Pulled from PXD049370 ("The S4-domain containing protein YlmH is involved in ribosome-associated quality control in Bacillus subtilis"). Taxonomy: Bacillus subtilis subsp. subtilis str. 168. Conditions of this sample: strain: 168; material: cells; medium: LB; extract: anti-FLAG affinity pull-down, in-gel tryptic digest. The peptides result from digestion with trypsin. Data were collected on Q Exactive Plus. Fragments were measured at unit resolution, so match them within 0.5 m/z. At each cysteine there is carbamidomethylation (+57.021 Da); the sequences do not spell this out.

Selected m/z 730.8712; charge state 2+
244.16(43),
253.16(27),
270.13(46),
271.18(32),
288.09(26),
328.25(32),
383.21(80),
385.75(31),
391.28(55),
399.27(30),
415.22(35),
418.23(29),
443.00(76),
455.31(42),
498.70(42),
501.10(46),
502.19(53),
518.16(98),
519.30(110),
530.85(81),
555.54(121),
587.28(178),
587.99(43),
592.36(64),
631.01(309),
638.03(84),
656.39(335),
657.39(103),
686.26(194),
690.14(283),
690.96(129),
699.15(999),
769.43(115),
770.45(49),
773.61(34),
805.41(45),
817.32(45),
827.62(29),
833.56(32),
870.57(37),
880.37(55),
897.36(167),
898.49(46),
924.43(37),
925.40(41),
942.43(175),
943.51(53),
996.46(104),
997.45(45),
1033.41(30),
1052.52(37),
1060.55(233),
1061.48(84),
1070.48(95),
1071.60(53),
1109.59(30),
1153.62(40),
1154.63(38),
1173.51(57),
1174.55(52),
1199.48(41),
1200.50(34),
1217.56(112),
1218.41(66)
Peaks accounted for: 244.16 (y2) | 391.28 (y3) | 519.30 (y4) | 656.39 (y5) | 769.43 (y6) | 897.36 (y7) | 1060.55 (y8) | 530.85 (y8^2) | 587.28 (y9^2) | 638.03 (y10^2) | 288.09 (b2) | 805.41 (b6) | 942.43 (b7) | 1070.48 (b8) | 1217.56 (b9) | 502.19 (y4-NH3) | 880.37 (y7-NH3) | 270.13 (b2-H2O) | 383.21 (b3-H2O) | 924.43 (b7-H2O) | 925.40 (b7-NH3) | 1052.52 (b8-H2O) | 1199.48 (b9-H2O) | 657.39 (y5+i) | 770.45 (y6+i) | 898.49 (y7+i) | 943.51 (b7+i) | 1061.48 (y8+i) | 1071.60 (b8+i) | 1218.41 (b9+i)
Call: WTIYQLHQM[+15.9949]PK [99%]
Modified residues: oxidation on M9
Monoisotopic mass: 1459.7282 Da
Matched intensity: 45%
Cleavages seen: 9 of 10
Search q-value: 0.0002
Protein's organism: Bacillus subtilis
Order taken from the database: P10-K11